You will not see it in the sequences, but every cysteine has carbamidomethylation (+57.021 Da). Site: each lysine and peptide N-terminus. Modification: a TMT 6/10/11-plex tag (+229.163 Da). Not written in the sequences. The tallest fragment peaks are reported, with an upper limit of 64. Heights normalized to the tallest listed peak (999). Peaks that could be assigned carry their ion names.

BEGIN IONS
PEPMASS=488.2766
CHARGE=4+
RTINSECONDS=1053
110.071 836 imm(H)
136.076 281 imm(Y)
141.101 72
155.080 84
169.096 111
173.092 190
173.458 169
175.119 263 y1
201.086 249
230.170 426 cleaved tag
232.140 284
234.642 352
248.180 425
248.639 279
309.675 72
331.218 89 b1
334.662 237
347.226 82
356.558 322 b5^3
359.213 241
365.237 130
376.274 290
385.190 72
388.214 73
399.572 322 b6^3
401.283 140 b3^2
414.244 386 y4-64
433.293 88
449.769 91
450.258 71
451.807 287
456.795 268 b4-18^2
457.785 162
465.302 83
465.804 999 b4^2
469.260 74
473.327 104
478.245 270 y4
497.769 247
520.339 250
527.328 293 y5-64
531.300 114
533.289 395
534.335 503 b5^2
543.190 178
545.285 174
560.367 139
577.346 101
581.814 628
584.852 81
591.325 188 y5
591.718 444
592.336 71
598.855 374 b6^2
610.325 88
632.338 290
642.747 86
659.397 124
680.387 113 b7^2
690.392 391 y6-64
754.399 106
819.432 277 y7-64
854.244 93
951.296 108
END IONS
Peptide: TLKEHEYIGM(+15.99)VR
Probability correct: 99%
Calculated monoisotopic mass: 1949.0810 Da | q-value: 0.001 | Neutral mass: 1949.077 Da

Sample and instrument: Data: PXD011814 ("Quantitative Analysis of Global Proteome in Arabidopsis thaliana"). The sample originates from Arabidopsis thaliana. Liquid nitrogen grinding, urea lysis, TCA precipitation, trypsin digestion, TMT 6-plex labelling, high pH RP-HPLC into 18 fractions, nanoLC-MS/MS on Q Exactive with EASY-nLC 1000. The sample: material: seedling. The peptides result from digestion with trypsin. Instrument: Q Exactive (fragmentation by HCD).